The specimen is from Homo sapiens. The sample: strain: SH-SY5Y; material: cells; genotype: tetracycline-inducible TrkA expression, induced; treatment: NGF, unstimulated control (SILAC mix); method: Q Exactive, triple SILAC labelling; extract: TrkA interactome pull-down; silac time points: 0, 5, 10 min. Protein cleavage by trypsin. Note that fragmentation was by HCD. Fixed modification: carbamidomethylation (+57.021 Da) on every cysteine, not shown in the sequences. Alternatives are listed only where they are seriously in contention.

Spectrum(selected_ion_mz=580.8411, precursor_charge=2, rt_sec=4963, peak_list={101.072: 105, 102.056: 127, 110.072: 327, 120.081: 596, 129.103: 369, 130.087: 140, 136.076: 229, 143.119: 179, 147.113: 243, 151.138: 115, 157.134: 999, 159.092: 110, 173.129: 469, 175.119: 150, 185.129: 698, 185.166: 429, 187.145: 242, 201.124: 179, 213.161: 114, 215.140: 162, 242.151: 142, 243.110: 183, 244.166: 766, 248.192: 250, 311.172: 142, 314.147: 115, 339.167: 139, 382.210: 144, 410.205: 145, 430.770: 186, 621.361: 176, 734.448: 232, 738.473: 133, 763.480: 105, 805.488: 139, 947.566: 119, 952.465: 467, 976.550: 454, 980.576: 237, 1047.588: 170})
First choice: LAGNALTYIPK
Reliability: 99%
Calculated mass: 1159.6601 Da | Share of listed intensity explained: 55% | Protein match: Leucine-rich repeat-containing G-protein coupled receptor 5 (LGR5, O75473) | Residues whose order the peaks leave open: T7-I9
Peak annotations:
147.113 → y1
244.166 → y2
621.361 → y5
734.448 → y6
805.488 → y7
976.550 → y9
1047.588 → y10
185.129 → b2
242.151 → b3
129.103 → y1-H2O
130.087 → y1-NH3
339.167 → b4-NH3
410.205 → b5-NH3
157.134 → a2
187.145 → int. LT-CO
215.140 → int. LT
243.110 → int. AGN
314.147 → int. AGNA
136.076 → immonium Y